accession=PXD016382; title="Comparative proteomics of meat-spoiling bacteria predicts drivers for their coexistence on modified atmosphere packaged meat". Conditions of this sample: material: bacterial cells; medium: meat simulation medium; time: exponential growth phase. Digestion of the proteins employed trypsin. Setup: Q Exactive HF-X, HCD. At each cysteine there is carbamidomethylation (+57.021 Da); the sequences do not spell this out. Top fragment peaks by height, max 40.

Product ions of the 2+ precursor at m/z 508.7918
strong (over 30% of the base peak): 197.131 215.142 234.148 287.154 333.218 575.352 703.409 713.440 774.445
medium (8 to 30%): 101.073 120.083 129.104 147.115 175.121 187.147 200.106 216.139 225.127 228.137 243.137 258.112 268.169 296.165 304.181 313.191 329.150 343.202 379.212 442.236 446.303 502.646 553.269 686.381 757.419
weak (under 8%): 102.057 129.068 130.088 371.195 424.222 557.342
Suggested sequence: ELAQEIVSK (confident, 99%)
PTMs: none
Chemical formula: C44H77N11O16
Theoretical neutral mass: 1015.5550 Da
Error: +13.8 ppm
Backbone bonds with an ion: 7 of 8
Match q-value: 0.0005
Protein: Dihydroxyacetone kinase subunit DhaK (dhaK, A0AAW9KC19)
Protein's organism: Carnobacterium maltaromaticum
Measured neutral mass: 1015.569 Da
Stretches of unproven order: E1-L2
Peak identities: 101.073 imm(Q), 102.057 a1, 129.104 y1-H2O, 130.088 y1-NH3, 147.115 y1, 200.106 int. AQ, 215.142 a2, 216.139 y2-H2O, 225.127 b2-H2O, 234.148 y2, 243.137 b2, 258.112 int. QE, 296.165 b3-H2O, 313.191 int. LAQ, 329.150 int. AQE, 333.218 y3, 343.202 y6-H2O²⁺, 371.195 int. QEI, 379.212 y7-NH3²⁺, 424.222 b4-H2O, 442.236 b4, 446.303 y4, 553.269 b5-H2O, 557.342 y5-H2O, 575.352 y5, 686.381 y6-NH3, 703.409 y6, 757.419 y7-NH3, 774.445 y7